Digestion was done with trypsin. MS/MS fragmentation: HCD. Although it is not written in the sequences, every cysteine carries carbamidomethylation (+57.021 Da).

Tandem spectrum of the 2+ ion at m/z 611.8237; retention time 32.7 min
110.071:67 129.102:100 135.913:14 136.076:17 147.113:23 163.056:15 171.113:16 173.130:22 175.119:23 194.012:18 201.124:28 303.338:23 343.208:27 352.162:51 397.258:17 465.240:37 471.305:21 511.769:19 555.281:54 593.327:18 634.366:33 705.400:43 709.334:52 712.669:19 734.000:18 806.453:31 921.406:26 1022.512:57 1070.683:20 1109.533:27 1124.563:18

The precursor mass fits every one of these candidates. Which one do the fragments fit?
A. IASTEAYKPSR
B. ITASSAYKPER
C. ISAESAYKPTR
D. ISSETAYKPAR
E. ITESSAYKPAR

The peptide is ISSETAYKPAR (D).

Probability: 0.99
Fragment ions: imm Y (136.076); a2+ (173.130); y1+ (175.119); b2+ (201.124); y3+ (343.208); y4+ (471.305); y9++ (511.769); y10++ (555.281); y5+ (634.366); y6+ (705.400); y7+ (806.453); y9+ (1022.512)